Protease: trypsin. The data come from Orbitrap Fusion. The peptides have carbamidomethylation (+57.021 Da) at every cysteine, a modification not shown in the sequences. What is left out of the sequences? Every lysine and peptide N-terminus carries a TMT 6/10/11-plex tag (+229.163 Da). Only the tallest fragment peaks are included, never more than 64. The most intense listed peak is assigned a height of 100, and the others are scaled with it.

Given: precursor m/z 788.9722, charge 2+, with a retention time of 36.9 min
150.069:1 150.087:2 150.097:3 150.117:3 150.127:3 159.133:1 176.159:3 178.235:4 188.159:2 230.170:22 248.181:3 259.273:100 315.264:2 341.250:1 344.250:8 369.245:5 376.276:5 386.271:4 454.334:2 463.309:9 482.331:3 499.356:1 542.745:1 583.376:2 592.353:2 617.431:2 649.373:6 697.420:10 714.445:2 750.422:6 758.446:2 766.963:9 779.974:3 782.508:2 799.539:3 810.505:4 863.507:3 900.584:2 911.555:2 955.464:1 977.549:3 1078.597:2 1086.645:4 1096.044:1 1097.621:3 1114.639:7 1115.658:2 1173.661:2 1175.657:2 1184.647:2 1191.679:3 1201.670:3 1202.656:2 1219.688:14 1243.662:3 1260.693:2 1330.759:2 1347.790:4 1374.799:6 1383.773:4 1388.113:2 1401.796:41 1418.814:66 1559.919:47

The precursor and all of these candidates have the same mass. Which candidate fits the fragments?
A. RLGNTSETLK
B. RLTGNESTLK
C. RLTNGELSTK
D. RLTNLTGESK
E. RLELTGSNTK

It's D: RLTNLTGESK.

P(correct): 99%
Peak assignments:
ion	m/z
tag ion	230.17
y_1	376.28
b_1	386.27
y_2	463.31
b_2-NH3	482.33
b_2	499.36
b_3-NH3	583.38
y_3	592.35
y_4	649.37
b_4-NH3	697.42
b_4	714.45
y_5	750.42
p-H2O++	779.97
b_5-NH3	810.51
y_6	863.51
b_6-NH3	911.56
y_7	977.55
y_8	1078.60
a_8	1086.65
b_8-NH3	1097.62
b_8	1114.64
y_9-H2O	1173.66
b_9-NH3	1184.65
y_9	1191.68
b_9	1201.67